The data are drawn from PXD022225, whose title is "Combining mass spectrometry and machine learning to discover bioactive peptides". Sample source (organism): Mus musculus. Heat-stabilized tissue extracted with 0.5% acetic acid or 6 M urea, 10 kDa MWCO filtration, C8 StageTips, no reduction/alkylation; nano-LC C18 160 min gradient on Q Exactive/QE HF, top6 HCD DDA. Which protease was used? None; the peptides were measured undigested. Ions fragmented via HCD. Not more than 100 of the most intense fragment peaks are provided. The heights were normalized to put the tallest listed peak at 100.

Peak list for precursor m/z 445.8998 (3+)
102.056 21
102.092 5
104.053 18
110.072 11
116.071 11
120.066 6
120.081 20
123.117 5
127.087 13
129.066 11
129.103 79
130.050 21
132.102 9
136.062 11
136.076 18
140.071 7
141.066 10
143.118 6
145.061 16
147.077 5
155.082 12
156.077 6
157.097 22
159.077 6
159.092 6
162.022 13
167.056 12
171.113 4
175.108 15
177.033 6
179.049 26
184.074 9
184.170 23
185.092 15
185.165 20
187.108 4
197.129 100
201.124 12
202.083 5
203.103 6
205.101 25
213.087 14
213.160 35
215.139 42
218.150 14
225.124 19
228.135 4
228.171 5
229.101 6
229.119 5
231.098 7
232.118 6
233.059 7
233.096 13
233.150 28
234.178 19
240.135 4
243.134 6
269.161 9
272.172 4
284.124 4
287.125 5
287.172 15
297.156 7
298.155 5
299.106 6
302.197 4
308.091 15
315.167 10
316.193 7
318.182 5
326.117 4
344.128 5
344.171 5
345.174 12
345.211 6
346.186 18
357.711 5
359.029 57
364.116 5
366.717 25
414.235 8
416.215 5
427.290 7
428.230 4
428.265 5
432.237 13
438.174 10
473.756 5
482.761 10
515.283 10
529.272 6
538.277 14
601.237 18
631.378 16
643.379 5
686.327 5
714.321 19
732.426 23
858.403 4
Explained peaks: 218.150 is y2 +KA | 631.378 is y6 | 316.193 is y6 2+ | 732.426 is y7 +T | 366.717 is y7 2+ | 432.237 is y8 2+ +M | 482.761 is y9 2+ +T | 243.134 is b2 +EL | 201.124 is y2-NH3 | 357.711 is y7-H2O 2+ | 473.756 is y9-H2O 2+ | 538.277 is y10-H2O 2+ | 225.124 is b2-H2O | 102.056 is a1 | 215.139 is a2 | 104.053 is imm M
Interpretation: ELETMTGEKVKA
Confidence: firm
Modified residues: none
Elemental formula: C56H98N14O21S
Cleavages seen: 6 of 11
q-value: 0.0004
Neutral mass: 1334.678 Da
Residues the ladder does not order: E1-L2, G7-V10, K11-A12